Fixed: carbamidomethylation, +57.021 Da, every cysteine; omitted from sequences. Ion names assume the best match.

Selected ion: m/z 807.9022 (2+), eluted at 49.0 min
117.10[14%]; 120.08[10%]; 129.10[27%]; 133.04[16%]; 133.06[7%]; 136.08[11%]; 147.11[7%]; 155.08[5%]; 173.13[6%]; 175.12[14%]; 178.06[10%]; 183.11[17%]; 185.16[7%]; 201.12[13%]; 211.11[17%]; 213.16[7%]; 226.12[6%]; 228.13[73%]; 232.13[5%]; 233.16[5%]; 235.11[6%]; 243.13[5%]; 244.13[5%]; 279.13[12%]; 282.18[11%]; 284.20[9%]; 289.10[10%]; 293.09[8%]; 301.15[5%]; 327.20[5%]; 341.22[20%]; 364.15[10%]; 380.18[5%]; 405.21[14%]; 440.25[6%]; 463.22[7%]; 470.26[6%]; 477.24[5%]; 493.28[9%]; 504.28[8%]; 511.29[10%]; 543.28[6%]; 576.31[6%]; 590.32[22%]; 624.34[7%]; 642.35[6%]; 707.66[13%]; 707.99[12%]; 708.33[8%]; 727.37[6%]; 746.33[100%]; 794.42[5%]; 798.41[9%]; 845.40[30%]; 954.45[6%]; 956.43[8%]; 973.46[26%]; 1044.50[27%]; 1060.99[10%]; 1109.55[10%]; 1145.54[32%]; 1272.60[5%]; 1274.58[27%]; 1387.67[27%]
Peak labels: 175.12 = y1; 211.11 = b2-NH3; 228.13 = b2; 243.13 = LE internal; 301.15 = TAQ internal; 341.22 = b3; 405.21 = y3; 470.26 = b4; 624.34 = b6-H2O; 642.35 = b6; 746.33 = y6; 845.40 = y7; 956.43 = y8-NH3; 973.46 = y8; 1044.50 = y9; 1145.54 = y10; 1274.58 = y11; 1387.67 = y12
Suggested sequence: VQLETAQVPEDTER - high
Monoisotopic mass: 1613.7897 Da; Error: +0.1 ppm; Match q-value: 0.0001; Protein match: Axoneme-associated protein GASP-180 (GL50803_0061565, A0A644EY22); Protein's organism: Giardia intestinalis; Precursor neutral mass: 1613.790 Da; Order taken from the database: V1-Q2, P9-D11, T12-E13

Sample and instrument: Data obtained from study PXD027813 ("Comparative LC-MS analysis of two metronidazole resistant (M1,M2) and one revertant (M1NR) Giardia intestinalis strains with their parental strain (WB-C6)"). The sample was prepared from Giardia lamblia ATCC 50803. The peptides come from proteins digested with trypsin. Acquired on Q Exactive Plus with HCD.